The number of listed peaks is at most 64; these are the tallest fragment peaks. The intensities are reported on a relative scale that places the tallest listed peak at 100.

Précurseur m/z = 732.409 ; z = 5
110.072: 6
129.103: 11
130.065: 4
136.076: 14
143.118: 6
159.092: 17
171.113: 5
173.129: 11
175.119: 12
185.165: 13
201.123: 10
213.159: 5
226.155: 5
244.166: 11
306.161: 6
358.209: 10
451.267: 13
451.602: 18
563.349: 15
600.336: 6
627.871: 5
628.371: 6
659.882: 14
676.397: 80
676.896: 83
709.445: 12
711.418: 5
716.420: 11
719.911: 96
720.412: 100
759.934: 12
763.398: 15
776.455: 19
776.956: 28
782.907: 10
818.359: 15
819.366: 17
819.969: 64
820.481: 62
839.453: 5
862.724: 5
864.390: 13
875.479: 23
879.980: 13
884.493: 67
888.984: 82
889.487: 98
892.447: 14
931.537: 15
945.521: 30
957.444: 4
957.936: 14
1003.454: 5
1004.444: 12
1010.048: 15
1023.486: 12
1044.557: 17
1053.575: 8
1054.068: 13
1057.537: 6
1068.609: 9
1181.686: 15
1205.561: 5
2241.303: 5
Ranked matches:
#1 LLQGASKLQELHLSSNGLESLSPEFLRPVPQLR isolated at M+1 [0.90]
Modified residues: none
Elemental formula: C163H270N46O49
Calculated mass: 3656.0050 Da
Bonds covered: 14 of 32
Protein match: Leucine-rich alpha-2-glycoprotein (LRG1, P02750)
Location: 87-119
Species: Homo sapiens
Precursor neutral mass: 3657.009 Da (M+1 peak)
Labelled peaks: 110.072 Imm-H, 143.118 int. GL-CO, 171.113 int. GL, 173.129 int. LS-CO, 175.119 y(1)+, 201.123 int. LS, 451.267 y(11)+++, 451.602 y(11)+++ M+1, 563.349 y(9)++, 627.871 y(10)++, 628.371 y(10)++ M+1, 659.882 b(12)++, 676.397 y(11)++, 676.896 y(11)++ M+1, 716.420 b(13)++, 719.911 y(12)++, 720.412 y(12)++ M+1, 759.934 b(14)++, 776.455 y(13)++, 776.956 y(13)++ M+1, 819.969 y(14)++, 875.479 y(15)-H2O++, 879.980 b(17)-H2O++, 884.493 y(15)++, 888.984 b(17)++, 889.487 b(17)++ M+1, 945.521 b(18)++, 1010.048 b(19)++, 1044.557 b(20)-H2O++, 1068.609 b(10)+, 1181.686 b(11)+

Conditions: The sample originates from Homo sapiens. The data were collected using HCD fragmentation.